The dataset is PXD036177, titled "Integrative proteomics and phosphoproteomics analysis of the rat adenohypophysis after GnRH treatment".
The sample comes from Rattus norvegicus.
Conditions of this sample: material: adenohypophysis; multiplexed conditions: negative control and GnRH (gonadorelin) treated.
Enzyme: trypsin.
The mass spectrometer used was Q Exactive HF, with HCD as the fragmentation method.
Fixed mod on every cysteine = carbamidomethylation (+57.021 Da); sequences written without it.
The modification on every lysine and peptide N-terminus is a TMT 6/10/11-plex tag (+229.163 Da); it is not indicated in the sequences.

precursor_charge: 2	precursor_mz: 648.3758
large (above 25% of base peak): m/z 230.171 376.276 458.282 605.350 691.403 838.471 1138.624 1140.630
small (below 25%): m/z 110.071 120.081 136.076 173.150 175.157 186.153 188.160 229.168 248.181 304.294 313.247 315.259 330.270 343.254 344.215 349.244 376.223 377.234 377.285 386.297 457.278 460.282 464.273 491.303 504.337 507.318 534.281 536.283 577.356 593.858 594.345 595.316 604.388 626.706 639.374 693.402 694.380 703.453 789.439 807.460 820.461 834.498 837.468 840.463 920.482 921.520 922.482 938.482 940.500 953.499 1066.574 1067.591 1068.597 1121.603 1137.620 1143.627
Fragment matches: 376.28 (y(1) +K), 507.32 (y(2) +M), 594.35 (y(3) +S), 691.40 (y(4) +P), 838.47 (y(5) +F), 953.50 (y(6) +D), 343.25 (b(1) +L), 458.28 (b(2) +D), 605.35 (b(3) +F), 789.44 (b(5) +PS), 920.48 (b(6) +M), 820.46 (y(5)-18), 315.26 (a(1)), 577.36 (a(3)), 639.37 (parent-18^2), 120.08 (imm. F), 230.17 (cleaved tag)
Sequences that fit:
- LDFPSMK [0.99]
Calculated mass: 1294.7361 Da
Error: +0.7 ppm
Explained intensity: 60%
Cleavages seen: 6 of 6
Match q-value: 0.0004
Protein: Lactoylglutathione lyase (Glo1, Q6P7Q4)
Location: 61-67
Neutral mass: 1294.737 Da
Residues the ladder does not order: none